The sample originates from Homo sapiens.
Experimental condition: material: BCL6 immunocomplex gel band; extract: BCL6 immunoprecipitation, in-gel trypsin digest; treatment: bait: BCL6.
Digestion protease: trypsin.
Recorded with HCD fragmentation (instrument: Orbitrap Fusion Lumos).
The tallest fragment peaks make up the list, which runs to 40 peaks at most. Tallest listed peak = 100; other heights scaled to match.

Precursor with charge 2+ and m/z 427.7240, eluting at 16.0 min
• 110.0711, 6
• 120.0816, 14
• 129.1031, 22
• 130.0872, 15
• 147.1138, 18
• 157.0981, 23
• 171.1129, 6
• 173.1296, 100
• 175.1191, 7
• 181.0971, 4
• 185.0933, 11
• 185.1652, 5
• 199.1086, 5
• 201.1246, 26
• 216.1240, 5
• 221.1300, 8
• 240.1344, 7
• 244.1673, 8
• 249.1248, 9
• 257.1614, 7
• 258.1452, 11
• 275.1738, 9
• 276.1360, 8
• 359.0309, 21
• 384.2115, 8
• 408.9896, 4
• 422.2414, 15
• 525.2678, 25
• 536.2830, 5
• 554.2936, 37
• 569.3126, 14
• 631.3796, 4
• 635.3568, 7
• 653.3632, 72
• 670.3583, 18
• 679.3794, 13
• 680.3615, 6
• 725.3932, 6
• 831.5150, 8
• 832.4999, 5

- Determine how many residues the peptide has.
  Number of residues: 7.

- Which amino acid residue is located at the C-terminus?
  Lysine [K].

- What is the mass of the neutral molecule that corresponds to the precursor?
  The m/z less the proton mass (1.00728), all multiplied by 2, is 853.433 Da.

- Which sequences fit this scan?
  SPTFFQK
ID confidence: almost certain, 99%

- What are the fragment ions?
  120.08 = immonium F | 129.10 = y1-H2O | 130.09 = y1-NH3 | 147.11 = y1 | 157.10 = a2 | 185.09 = b2 | 257.16 = y2-H2O | 258.15 = a3 | 275.17 = y2 | 384.21 = y6²⁺ | 422.24 = y3 | 569.31 = y4 | 670.36 = y5

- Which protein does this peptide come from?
  E3 ubiquitin-protein ligase TRIM37 (TRIM37, O94972), residues 405 to 411.

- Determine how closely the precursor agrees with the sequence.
  Theoretical m/z 427.7240; mass error +0.1 ppm.